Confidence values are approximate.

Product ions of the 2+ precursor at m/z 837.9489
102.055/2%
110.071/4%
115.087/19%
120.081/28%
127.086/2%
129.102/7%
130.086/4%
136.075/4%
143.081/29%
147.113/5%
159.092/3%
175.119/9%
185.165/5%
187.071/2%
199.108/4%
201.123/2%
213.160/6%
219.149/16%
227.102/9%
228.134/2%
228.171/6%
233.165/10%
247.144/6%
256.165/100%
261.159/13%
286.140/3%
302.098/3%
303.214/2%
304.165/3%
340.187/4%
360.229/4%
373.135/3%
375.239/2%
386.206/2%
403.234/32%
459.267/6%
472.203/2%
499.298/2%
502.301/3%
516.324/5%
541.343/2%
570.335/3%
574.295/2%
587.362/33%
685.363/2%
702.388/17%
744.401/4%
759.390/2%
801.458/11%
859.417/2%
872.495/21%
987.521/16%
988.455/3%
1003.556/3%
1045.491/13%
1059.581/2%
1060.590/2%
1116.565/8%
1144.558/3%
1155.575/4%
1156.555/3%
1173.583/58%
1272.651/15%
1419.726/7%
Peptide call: [+43.0058]-VIFVGEDAVDAGGVRK
Confidence in the match: firm
Other possibilities: none in contention
Mods: carbamylation on the N-terminus; Elemental formula: C73H119N21O24; Explained intensity: 83%; Source protein: Probable E3 ubiquitin-protein ligase HERC4 (HERC4, Q5GLZ8); Position in protein: 740-755; Protein's organism: Homo sapiens; Residues the ladder does not order: G12-V14
Labelled peaks: y1+ 147.113; y2+ 303.214; y5+ 516.324; y6+ 587.362; y7+ 702.388; y8+ 801.458; y9+ 872.495; y10+ 987.521; y11+ 1116.565; y12+ 1173.583; y13+ 1272.651; y14+ 1419.726; b1+ 143.081; b2+ 256.165; b3+ 403.234; b4+ 502.301; y1-H2O+ 129.102; y1-NH3+ 130.086; y5-NH3+ 499.298; y6-NH3+ 570.335; y7-NH3+ 685.363; y12-H2O+ 1155.575; y12-NH3+ 1156.555; a1+ 115.087; a2+ 228.171; a3+ 375.239; internal GE 187.071; internal FV-CO 219.149; internal IF-CO 233.165; internal FV 247.144; internal IF 261.159; internal VGE 286.140; internal GED 302.098; internal FVG 304.165; internal IFV 360.229; internal GEDA 373.135; imm. E 102.055; imm. F 120.081

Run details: The sample was sourced from Homo sapiens. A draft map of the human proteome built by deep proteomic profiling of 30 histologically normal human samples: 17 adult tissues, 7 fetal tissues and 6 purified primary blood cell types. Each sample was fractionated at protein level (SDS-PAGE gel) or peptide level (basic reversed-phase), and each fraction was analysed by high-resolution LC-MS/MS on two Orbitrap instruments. The sample: clinical group: histologically normal; time: adult; material: CD4+ T cells; extract: basic reversed-phase peptide fractionation; method: basic reversed-phase fractionation, LTQ Orbitrap Velos; fraction: 08. Digestion: trypsin. Tandem mass spectra were obtained by HCD.